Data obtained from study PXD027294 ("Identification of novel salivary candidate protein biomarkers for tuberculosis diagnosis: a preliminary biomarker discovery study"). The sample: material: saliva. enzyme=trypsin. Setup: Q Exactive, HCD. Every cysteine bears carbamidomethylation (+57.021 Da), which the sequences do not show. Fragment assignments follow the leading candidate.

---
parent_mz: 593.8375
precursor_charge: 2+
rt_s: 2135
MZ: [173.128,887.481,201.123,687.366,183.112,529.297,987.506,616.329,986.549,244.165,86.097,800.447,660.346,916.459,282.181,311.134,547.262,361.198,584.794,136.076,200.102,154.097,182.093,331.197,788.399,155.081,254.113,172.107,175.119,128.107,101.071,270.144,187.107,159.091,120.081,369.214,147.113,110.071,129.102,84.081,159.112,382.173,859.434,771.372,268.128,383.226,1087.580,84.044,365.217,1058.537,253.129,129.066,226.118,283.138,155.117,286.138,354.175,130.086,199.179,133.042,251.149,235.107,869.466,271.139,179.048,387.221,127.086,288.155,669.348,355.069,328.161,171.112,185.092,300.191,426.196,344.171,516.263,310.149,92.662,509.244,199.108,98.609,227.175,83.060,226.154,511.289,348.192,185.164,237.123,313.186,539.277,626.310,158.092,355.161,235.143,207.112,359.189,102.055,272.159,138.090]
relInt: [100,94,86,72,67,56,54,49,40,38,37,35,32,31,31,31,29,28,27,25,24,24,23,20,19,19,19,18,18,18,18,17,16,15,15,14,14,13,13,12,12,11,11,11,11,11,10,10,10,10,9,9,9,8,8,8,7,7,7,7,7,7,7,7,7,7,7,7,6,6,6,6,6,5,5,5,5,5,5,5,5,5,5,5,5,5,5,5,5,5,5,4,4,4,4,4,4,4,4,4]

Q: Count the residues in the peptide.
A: 11 residues long.

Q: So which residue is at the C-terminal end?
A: Lysine, K.

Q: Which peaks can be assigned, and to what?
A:
ion	m/z
y1 +K	147.11
y2 +P	244.17
y3 +D	359.19
y7	800.45
y8 +S	887.48
y9 +V	986.55
b2 +LS	201.12
b3 +V	300.19
b4 +S	387.22
y1-H2O	129.10
y1-NH3	130.09
y2-H2O	226.15
y8-H2O	869.47
b2-H2O	183.11
b3-H2O	282.18
b4-H2O	369.21
a2	173.13
internal SVT-H2O	270.14
internal SVT	288.16
imm(Q-NH3)	84.04
imm(K-NH3)	84.08
imm(L/I)	86.10
imm(Q)	101.07

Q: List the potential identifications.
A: LSVSVTQLDPK - 99%

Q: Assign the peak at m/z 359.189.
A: Ion: y3. m/z: 359.189. Corresponds to the last 3 residues (DPK), charge 1+.